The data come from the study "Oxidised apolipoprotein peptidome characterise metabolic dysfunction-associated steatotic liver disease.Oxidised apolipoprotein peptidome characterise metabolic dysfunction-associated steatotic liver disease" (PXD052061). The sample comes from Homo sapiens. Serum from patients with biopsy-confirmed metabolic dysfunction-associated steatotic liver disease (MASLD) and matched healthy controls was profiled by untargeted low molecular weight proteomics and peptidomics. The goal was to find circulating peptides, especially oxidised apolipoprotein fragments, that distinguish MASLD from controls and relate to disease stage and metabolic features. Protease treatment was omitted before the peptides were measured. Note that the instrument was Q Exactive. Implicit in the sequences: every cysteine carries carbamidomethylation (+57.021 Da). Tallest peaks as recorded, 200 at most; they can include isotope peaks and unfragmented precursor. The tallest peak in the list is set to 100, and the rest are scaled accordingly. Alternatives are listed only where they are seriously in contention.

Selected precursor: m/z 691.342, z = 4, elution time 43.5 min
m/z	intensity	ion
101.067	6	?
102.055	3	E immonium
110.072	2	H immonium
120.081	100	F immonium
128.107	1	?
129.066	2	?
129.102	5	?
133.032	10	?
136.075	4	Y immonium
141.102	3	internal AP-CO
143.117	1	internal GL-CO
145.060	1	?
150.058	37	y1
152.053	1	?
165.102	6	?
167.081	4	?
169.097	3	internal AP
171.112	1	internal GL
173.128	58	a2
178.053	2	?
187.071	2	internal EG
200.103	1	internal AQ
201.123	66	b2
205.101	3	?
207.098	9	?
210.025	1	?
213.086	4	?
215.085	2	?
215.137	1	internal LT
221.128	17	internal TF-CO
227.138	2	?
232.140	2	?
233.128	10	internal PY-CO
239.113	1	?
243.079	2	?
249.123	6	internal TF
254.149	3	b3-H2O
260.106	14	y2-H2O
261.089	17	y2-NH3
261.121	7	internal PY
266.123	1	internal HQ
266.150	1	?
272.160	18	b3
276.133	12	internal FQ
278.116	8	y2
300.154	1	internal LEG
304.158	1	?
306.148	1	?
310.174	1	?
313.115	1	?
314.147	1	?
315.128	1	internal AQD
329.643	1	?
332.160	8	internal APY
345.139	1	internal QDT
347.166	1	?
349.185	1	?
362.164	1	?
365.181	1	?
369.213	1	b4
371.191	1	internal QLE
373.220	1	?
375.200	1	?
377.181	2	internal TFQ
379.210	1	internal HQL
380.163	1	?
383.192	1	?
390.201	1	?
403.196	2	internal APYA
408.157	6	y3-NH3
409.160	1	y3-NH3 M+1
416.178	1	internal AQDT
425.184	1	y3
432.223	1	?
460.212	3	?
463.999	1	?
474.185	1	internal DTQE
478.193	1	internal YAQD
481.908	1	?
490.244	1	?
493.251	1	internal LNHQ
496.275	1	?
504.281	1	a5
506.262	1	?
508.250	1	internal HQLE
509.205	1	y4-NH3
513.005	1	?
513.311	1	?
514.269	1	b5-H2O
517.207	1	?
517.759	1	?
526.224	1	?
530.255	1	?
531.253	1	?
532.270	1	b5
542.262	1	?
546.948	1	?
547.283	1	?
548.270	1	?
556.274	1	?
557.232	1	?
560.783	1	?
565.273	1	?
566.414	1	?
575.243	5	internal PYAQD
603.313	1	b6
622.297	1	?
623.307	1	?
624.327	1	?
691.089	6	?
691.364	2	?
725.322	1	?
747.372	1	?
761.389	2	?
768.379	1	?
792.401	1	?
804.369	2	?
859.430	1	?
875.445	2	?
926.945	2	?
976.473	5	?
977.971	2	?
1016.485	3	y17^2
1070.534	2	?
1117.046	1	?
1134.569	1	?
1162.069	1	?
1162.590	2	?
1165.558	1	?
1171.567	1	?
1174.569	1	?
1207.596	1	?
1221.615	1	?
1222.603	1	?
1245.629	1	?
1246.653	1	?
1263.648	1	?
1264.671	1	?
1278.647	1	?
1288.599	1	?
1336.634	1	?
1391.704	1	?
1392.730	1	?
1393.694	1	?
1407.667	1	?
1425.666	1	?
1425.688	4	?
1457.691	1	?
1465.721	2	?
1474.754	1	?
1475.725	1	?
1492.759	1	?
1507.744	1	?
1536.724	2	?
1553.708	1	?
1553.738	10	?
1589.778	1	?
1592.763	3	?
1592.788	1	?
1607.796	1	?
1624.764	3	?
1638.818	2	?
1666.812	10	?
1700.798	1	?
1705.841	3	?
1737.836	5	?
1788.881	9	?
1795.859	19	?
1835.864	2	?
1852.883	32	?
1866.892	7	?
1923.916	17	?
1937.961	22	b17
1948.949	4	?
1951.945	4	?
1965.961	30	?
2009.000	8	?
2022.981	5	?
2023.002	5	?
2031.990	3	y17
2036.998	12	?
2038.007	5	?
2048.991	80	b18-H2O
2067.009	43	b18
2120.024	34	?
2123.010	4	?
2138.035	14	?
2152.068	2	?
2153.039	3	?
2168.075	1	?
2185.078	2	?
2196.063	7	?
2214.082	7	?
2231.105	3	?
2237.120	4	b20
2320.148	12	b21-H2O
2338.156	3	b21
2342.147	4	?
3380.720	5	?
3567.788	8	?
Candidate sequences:
#1 SLAPYAQDTQEKLNHQLEGLTFQM	90%
Share of listed intensity explained: 58%; Cleavages seen: 12 of 23; Source protein: Apolipoprotein A-IV (APOA4, P06727); Residues: 222-245; Protein's organism: Homo sapiens; Observed mass: 2761.339 Da